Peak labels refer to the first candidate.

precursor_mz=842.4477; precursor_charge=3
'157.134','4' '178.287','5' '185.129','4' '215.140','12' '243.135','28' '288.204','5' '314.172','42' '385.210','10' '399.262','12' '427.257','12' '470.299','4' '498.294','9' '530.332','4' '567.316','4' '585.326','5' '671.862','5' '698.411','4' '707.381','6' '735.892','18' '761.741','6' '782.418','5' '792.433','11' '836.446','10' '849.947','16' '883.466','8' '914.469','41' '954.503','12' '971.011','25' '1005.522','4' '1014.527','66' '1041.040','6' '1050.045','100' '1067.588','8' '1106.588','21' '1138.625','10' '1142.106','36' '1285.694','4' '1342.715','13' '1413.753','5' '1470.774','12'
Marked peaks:
  288.204 y_2 +IR
  530.332 y_4 +LE
  782.418 y_6 +HD
  883.466 y_7 +T
  954.503 y_8 +A
  1067.588 y_9 +L
  1138.625 y_10 +A
  1285.694 y_11 +F
  1342.715 y_12 +G
  671.862 y_12^2
  1413.753 y_13 +A
  707.381 y_13^2
  1470.774 y_14 +G
  735.892 y_14^2
  792.433 y_15^2 +L
  849.947 y_16^2 +D
  914.469 y_17^2 +E
  971.011 y_18^2 +L
  1014.527 y_19^2 +S
  1050.045 y_20^2 +A
  1106.588 y_21^2 +I
  1142.106 y_22^2 +A
  761.741 y_22^3
  243.135 b_2 +LE
  314.172 b_3 +A
  427.257 b_4 +I
  498.294 b_5 +A
  585.326 b_6 +S
  698.411 b_7 +L
  1005.522 y_19-H2O^2
  1041.040 y_20-H2O^2
  567.316 b_6-H2O
  215.140 a_2
  399.262 a_4
  470.299 a_5
  836.446 precursor-H2O^3
  157.134 int AI-CO
  185.129 int AI
  385.210 int EAIA
First choice: LEAIASLEDLGAGFALATHDLEIR
How sure: secure
Modified residues: none
Formula: C112H181N29O37
Precursor error: +1.6 ppm
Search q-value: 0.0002
Source protein: Transcription-repair-coupling factor (mfd, P30958)
Protein's organism: Escherichia coli
Observed mass: 2524.321 Da

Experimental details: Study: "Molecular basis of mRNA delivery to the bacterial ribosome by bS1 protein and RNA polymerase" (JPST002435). The sample was taken from Escherichia coli. Recorded for this sample: fraction: peptide SEC fraction 6. The protease here was trypsin. Tandem mass spectra were obtained on Orbitrap Fusion Lumos by means of HCD fragmentation.